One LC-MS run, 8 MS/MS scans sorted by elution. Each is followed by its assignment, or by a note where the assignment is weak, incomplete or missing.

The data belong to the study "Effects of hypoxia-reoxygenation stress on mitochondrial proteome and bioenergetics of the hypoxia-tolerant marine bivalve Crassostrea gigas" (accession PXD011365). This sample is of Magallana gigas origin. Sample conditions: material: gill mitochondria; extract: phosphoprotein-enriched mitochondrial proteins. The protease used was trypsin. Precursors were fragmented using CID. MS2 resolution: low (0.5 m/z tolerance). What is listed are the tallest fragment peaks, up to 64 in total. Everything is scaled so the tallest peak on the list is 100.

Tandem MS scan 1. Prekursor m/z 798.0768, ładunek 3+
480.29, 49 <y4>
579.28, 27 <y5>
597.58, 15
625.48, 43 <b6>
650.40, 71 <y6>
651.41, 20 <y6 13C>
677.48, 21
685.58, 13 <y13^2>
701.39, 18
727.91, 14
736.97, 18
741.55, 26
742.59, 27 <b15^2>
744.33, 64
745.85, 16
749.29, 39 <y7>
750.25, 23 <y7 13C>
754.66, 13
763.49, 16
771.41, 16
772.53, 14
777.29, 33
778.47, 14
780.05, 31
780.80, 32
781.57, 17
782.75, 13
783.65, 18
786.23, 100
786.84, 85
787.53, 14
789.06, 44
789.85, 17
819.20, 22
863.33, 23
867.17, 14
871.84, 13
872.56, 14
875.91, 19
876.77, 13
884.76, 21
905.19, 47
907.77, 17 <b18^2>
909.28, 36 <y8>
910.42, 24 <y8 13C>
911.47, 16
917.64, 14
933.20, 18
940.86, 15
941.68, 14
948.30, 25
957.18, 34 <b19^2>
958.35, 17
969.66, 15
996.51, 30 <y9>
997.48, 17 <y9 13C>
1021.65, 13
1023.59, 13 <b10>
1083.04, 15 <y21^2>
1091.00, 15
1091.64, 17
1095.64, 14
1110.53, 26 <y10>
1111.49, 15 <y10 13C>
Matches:
1. VKGQVIGIDLGTTNSC[+57.0215]VAVM[+15.9949]EGK [0.99]

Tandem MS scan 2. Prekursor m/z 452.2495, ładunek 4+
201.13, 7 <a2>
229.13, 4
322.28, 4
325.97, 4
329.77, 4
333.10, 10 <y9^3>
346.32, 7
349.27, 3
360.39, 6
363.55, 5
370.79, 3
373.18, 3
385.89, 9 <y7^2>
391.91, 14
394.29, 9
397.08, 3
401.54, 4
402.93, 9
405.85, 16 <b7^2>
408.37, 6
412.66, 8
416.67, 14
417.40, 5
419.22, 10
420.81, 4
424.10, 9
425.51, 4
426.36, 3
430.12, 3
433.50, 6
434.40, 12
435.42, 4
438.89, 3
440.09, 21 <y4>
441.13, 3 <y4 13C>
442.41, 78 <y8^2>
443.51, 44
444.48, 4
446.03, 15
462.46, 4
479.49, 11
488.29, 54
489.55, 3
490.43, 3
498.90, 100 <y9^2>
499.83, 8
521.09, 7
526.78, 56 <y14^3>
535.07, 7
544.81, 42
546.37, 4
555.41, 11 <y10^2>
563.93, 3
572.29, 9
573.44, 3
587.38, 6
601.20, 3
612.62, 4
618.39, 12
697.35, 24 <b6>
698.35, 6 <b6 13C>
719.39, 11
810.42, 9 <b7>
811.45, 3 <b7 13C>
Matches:
1. DLKPENILLDNTGHVK [0.95]

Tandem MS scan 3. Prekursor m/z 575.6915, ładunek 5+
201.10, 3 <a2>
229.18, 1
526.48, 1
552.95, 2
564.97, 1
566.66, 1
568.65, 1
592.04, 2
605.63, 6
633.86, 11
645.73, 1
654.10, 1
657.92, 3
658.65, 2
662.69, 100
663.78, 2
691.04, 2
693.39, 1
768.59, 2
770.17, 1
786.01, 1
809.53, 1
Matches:
1. DLDLDMNKVNIHGGAVSIGHPIGMSGAR [0.60]

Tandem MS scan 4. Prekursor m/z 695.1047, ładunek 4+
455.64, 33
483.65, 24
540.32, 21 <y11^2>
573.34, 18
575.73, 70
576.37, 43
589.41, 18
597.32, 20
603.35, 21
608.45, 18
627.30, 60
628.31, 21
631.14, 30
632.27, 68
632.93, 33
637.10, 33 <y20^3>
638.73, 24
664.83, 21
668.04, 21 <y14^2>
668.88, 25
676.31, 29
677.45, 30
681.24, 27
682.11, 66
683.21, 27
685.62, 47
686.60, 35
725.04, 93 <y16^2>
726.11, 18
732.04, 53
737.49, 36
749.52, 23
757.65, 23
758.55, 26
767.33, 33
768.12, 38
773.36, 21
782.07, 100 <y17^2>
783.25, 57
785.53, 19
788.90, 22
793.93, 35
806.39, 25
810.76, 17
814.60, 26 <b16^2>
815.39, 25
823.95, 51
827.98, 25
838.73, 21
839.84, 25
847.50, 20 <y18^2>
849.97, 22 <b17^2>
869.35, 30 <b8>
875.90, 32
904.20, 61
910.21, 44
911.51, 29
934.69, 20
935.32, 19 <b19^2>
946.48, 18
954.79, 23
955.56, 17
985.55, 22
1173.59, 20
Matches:
1. ELGLNNDITNMNGGAIALGHPLAASGTR [0.90]

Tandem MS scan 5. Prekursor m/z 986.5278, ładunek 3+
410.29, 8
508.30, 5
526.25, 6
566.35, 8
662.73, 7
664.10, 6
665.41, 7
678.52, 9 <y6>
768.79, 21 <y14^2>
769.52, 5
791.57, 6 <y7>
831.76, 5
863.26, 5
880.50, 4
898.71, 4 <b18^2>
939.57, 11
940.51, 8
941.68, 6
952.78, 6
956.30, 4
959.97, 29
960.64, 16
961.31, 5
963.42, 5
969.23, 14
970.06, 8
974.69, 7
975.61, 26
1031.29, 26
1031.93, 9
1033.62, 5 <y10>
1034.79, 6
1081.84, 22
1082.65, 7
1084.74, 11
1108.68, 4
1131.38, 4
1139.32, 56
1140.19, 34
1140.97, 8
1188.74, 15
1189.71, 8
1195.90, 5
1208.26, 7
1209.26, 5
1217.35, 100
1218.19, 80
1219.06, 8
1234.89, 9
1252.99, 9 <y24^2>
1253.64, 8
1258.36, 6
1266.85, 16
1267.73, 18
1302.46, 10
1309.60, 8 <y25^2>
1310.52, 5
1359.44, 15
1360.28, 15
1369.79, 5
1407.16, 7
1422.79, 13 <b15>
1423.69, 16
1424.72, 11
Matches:
1. AGIVLDSGDSVTHAVPIYEGNALPHAILK [0.90]

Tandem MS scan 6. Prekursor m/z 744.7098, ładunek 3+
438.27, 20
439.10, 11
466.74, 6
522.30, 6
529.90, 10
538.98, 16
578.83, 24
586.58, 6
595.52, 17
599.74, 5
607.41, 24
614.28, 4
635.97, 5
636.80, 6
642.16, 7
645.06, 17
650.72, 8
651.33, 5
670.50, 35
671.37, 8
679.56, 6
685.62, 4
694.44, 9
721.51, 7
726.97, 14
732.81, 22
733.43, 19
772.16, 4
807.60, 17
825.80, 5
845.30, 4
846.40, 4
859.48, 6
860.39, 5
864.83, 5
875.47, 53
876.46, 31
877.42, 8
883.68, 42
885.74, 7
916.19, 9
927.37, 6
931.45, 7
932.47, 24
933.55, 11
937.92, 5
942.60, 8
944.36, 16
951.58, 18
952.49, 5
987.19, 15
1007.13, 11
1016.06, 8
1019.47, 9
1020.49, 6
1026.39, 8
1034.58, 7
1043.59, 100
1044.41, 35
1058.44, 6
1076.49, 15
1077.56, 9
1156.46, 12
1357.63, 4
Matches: no confident match

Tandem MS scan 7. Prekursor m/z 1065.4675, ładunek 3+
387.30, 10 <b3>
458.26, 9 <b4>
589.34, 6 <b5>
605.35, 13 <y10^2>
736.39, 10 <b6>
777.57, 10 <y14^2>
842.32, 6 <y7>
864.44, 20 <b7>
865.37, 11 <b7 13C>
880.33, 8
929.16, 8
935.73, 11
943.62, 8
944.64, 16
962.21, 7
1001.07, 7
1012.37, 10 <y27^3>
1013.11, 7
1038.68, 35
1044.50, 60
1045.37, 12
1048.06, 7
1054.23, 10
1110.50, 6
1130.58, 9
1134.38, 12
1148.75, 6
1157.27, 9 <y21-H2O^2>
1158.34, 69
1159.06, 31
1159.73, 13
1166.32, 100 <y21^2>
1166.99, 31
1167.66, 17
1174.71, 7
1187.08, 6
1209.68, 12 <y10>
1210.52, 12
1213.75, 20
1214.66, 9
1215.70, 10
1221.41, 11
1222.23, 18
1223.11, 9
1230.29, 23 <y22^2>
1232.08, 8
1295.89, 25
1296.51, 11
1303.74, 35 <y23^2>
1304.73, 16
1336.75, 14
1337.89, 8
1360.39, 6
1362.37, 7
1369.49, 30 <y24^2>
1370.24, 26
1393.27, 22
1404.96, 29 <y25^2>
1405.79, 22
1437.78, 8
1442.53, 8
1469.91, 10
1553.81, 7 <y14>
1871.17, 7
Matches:
1. C[+57.0215]PEAMFQPSFLGM[+15.9949]ESSGIHETSYNSIMK [0.85]

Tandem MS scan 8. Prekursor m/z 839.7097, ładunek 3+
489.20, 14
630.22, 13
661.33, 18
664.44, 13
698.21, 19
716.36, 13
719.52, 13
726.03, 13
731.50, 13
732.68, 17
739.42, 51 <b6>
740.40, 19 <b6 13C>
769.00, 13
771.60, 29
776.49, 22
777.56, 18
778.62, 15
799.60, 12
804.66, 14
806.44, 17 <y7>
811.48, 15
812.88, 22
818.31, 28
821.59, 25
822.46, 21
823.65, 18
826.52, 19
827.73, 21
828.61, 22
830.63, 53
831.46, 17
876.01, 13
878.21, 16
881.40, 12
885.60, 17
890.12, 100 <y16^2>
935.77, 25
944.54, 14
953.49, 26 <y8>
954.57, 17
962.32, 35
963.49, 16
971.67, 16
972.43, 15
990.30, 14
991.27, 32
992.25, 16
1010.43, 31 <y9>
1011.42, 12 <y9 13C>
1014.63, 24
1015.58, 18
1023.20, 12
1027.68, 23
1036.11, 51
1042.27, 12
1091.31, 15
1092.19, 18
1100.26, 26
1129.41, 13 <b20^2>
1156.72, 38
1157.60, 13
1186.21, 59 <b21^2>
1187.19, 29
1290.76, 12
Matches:
1. ALYDFEPENEGELGFNEGDMIK [0.90]